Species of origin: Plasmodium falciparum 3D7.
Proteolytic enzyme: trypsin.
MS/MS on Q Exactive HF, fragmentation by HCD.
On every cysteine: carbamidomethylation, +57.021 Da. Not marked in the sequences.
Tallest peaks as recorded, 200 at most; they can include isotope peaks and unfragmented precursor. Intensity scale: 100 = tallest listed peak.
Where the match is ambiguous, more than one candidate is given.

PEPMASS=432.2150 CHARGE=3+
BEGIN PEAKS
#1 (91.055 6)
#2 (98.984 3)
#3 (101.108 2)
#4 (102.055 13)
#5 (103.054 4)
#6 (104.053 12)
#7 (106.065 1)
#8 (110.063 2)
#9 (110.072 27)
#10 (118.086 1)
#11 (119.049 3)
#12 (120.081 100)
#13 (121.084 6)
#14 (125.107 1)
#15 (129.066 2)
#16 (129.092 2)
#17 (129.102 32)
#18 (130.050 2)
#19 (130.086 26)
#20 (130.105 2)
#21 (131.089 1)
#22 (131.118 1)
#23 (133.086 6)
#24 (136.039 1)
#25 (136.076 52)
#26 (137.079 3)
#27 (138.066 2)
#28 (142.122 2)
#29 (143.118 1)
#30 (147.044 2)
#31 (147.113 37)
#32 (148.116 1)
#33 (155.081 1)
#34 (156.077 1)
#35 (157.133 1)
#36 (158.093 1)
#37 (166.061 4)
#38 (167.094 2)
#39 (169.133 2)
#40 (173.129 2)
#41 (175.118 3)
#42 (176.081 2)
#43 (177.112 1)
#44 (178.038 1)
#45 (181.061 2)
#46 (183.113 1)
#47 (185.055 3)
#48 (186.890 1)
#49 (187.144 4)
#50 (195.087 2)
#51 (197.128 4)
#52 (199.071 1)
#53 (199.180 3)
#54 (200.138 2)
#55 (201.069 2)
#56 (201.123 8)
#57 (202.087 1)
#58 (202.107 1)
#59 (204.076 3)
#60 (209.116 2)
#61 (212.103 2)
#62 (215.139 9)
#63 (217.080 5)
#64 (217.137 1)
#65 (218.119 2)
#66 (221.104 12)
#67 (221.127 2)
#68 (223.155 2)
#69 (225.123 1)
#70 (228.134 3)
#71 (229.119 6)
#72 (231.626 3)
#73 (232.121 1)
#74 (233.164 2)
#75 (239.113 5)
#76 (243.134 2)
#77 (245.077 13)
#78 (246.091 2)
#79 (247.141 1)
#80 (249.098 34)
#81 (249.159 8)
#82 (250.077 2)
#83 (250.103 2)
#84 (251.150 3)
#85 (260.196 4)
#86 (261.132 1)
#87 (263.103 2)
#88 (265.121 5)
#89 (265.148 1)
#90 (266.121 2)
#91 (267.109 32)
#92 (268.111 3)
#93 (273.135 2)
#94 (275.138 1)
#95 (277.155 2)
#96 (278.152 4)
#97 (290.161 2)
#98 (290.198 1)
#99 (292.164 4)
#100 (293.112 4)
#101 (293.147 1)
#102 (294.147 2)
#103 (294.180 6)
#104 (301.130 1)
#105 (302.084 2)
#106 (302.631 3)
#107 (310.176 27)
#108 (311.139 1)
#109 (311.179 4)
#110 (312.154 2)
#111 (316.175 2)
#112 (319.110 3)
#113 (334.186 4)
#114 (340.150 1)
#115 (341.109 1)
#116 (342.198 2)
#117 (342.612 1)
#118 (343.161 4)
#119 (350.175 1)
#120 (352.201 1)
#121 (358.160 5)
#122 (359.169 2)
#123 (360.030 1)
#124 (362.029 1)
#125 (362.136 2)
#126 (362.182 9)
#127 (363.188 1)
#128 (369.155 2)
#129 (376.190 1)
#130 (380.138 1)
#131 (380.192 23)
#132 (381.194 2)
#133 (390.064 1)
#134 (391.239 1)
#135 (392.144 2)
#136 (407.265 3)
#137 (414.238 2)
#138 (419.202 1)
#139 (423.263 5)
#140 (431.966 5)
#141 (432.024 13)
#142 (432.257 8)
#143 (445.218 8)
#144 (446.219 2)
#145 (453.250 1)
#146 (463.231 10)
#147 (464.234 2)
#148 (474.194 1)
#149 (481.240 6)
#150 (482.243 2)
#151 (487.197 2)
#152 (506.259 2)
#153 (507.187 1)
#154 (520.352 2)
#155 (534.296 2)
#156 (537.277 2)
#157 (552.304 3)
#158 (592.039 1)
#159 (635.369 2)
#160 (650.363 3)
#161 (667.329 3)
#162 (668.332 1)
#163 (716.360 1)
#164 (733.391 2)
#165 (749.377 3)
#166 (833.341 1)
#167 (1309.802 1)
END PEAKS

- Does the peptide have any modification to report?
  Negative.

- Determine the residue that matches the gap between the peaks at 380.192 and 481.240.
  Delta = 101.048; match: threonine (T) (residue mass 101.048).

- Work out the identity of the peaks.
  immonium F 120.081, immonium Y 136.076, y1 147.113, b2-H2O 249.098, y1-H2O 129.102, b2 267.109, y2 310.176, immonium H 110.072, y1-NH3 130.086, b3 380.192, DE internal 245.077, a1 102.055, b4-H2O 463.231, b3-H2O 362.182, IT internal 215.139, IY-CO internal 249.159, immonium F 13C 121.084, b4 481.240, y3 423.263, DEI internal 358.160, DE-CO internal 217.080, a2 239.113, IT-H2O internal 197.128, IT-CO internal 187.144, y2-H2O 292.164, y2 13C 311.179, immonium Y 13C 137.079, b2 13C 268.111, y5 667.329, HI internal 251.150, y4 552.304, FD internal 263.103, b2-H2O 13C 250.103, y4-H2O 534.296, b3 13C 381.194, HI-CO internal 223.155, EI internal 243.134, immonium K 101.108, IY internal 277.155, b4-H2O 13C 464.234, y8-NH3++ 506.259, b4 13C 482.243, y1-H2O 13C 130.105, FDE internal 392.144, y2-NH3 293.147, EI-H2O internal 225.123, b3-H2O 13C 363.188, y5 13C 668.332, b4-H2O++ 232.121, y1 13C 148.116, DEI-H2O internal 340.150, a3 352.201, y1-NH3 13C 131.089

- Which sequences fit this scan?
  EHITFDEIYK
Assignment confidence: 0.99

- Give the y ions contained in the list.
  y1, y2, y3, y4 and y5.

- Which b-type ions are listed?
  b2, b3 and b4.

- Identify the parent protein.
  Rhoptry neck protein 3 (PF3D7_1252100, Q8I4R5), residues 1132 to 1141.